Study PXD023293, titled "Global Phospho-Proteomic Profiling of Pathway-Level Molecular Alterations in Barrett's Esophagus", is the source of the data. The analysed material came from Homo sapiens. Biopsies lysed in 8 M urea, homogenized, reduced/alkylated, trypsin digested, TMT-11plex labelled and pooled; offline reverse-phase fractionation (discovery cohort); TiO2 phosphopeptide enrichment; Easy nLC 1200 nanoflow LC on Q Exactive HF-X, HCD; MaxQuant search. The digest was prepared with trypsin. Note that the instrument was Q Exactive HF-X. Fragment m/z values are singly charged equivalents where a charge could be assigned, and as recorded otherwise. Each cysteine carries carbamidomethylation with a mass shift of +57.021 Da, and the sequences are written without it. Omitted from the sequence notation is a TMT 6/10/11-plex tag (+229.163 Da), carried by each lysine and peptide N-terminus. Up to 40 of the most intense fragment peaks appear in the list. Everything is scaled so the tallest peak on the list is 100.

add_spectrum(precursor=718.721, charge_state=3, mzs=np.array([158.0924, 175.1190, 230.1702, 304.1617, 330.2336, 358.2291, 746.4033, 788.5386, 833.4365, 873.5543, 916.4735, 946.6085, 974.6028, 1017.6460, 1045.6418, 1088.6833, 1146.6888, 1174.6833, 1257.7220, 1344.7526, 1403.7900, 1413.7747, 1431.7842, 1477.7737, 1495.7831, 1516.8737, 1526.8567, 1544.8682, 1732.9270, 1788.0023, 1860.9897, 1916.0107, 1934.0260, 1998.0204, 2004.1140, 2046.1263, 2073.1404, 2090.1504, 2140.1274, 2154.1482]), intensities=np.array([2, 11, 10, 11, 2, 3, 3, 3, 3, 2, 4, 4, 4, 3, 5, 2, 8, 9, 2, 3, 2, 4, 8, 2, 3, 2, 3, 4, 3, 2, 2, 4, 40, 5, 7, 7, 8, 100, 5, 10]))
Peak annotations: y1 +R = 175.1190, y2 +E = 304.1617, y6 = 746.4033, y7 +S = 833.4365, b1 +Q = 358.2291, b4 +KTG = 873.5543, b5 +T = 974.6028, b6 +A = 1045.6418, b7 +E = 1174.6833, b10 +M[Oxidation]SS = 1495.7831, y1-17 = 158.0924, y8-64 = 916.4735, y14-64 = 1732.9270, b8-64 = 1257.7220, b9-64 = 1344.7526, b10-64 = 1431.7842, b10-18 = 1477.7737, b11-64 = 1544.8682, a1 = 330.2336, a3 = 788.5386, a5 = 946.6085, a6 = 1017.6460, a7 = 1146.6888, p = 2154.1482, tag ion = 230.1702
Possible sequences:
1. QKTGTAEM[Oxidation]SSILEER: 0.99
Modifications: oxidation on M8; Calculated mass: 2153.1404 Da; Bonds covered: 10 of 14; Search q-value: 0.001; Protein: ATP synthase F(1) complex subunit alpha, mitochondrial (ATP5F1A, P25705); Location: 44-58; Species: Homo sapiens; Termini: one end was not made by the enzyme; Order not fixed by the main ion series: K2-G4, I11-E13